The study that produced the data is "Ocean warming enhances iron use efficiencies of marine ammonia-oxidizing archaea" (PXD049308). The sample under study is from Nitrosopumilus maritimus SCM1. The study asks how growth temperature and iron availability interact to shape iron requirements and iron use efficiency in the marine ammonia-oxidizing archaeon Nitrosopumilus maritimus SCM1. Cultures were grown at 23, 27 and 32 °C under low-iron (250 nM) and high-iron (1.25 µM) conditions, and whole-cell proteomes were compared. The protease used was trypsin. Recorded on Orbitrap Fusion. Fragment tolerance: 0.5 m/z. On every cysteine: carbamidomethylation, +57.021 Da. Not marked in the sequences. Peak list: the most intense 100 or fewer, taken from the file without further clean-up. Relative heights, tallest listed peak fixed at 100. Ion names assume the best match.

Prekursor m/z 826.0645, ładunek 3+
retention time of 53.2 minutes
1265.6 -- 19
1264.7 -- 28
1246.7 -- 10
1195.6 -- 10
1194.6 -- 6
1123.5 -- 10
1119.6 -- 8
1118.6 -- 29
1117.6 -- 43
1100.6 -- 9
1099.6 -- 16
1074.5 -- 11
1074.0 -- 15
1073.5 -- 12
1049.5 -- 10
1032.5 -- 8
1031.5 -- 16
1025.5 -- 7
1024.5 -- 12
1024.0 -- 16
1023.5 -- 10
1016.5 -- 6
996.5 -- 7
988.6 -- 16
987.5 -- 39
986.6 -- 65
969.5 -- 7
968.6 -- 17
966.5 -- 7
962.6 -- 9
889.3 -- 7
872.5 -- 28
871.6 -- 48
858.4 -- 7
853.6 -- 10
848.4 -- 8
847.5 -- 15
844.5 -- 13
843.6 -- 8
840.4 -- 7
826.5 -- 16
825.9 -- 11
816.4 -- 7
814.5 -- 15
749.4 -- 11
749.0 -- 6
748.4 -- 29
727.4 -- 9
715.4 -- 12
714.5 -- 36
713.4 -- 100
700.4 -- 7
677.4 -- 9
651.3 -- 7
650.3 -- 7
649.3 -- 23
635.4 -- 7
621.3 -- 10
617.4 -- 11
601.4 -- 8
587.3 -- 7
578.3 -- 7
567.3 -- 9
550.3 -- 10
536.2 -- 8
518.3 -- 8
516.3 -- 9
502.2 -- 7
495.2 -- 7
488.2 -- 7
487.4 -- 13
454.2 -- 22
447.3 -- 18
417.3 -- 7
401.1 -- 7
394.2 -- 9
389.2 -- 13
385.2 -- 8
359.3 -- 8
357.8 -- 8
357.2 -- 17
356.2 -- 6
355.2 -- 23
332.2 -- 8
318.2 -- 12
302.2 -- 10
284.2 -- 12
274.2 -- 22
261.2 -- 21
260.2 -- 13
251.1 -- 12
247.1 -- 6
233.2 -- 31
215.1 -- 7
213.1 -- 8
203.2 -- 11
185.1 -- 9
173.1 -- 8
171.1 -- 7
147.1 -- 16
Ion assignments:
- y1, 147.1
- a2, 233.2
- y2, 260.2
- b2, 261.2
- b3, 332.2
- y6^2, 357.2
- y3, 359.3
- b4, 447.3
- y4, 487.4
- b5, 578.3
- a6, 621.3
- b6, 649.3
- b6 iso1, 650.3
- y6, 713.4
- b7, 748.4
- y13-H2O^2, 749.0
- y7, 814.5
- b8, 847.5
- b8 iso1, 848.4
- y8-H2O, 853.6
- y8, 871.6
- y8 iso1, 872.5
- b9, 962.6
- y9-H2O, 968.6
- y9, 986.6
- y9 iso1, 987.5
- b10-H2O, 1031.5
- b10-H2O iso1, 1032.5
- b10, 1049.5
- y19^2, 1073.5
- y10-H2O or y20-H2O^2, 1099.6
- y10, 1117.6
- y10 iso1, 1118.6
- b11-H2O, 1194.6
- y11-H2O, 1246.7
- y11, 1264.7
- y11 iso1, 1265.6
Best hit: FLADMAVVDSYFMDGTPEQVIK
How sure: very high, 99%
Alternative assignments: none found
Mods: none | Chemical formula: C112H170N24O35S2 | Matched intensity: 55% | Bond coverage: 19 of 21 | Organism: Nitrosopumilus maritimus